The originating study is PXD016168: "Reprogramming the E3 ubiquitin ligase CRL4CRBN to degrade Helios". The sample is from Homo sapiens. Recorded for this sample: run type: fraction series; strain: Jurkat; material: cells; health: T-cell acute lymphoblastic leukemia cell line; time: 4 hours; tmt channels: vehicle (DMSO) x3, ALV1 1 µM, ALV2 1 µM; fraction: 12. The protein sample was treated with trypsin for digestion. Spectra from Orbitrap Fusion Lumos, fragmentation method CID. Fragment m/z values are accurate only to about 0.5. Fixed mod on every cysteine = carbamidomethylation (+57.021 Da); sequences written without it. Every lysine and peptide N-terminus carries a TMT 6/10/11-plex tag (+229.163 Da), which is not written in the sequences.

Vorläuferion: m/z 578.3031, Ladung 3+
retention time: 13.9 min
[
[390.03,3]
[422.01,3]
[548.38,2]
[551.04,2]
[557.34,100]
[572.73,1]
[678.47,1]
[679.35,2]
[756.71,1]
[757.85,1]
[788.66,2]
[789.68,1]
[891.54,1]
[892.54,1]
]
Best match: M(+15.99)PRPDEEQEK, probability 0.90
Theoretical neutral mass: 1731.8867 Da; Share of listed intensity explained: 3%; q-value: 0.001; Protein's organism: Homo sapiens; Neutral mass: 1731.887 Da; Stretches of unproven order: M1-D5, E6-K10
Peak labels: {"422.01": "b5²⁺"}